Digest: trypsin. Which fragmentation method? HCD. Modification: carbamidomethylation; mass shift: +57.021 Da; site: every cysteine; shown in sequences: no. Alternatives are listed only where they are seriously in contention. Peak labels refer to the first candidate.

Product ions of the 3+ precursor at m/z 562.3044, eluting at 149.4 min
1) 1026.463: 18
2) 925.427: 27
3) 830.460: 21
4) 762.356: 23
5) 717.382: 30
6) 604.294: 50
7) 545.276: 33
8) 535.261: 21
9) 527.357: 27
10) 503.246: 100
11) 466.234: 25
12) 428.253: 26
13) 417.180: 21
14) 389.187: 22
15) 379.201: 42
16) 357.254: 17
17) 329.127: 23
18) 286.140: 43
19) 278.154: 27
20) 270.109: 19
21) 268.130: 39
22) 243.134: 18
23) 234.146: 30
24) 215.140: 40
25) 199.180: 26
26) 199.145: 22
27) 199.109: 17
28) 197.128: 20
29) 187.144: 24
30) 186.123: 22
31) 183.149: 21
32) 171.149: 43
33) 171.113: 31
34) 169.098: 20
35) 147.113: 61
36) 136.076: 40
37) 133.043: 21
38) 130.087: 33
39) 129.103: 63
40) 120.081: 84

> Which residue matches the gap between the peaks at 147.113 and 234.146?
The observed gap, 87.033, agrees with the residue mass of serine (S), 87.032.

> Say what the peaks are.
147.113 = y(1) +K, 234.146 = y(2) +S, 503.246 = y(5) +PGD, 604.294 = y(6) +T, 717.382 = y(7) +I, 830.460 = y(8) +L, 215.140 = b(2) +LT, 428.253 = b(4) +NV, 129.103 = y(1)-H2O, 130.087 = y(1)-NH3, 197.128 = b(2)-H2O, 187.144 = a(2), 270.109 = PGD internal, 329.127 = PAC internal, 133.043 = imm C(cam)

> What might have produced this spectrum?
LTNVPACVLITPGDSK - 0.99

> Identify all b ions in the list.
b2 and b4.

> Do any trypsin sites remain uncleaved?
No missed sites.

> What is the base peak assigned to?
The signal at m/z 503.246 is annotated y(5): the last 5 residues (PGDSK), charge 1+.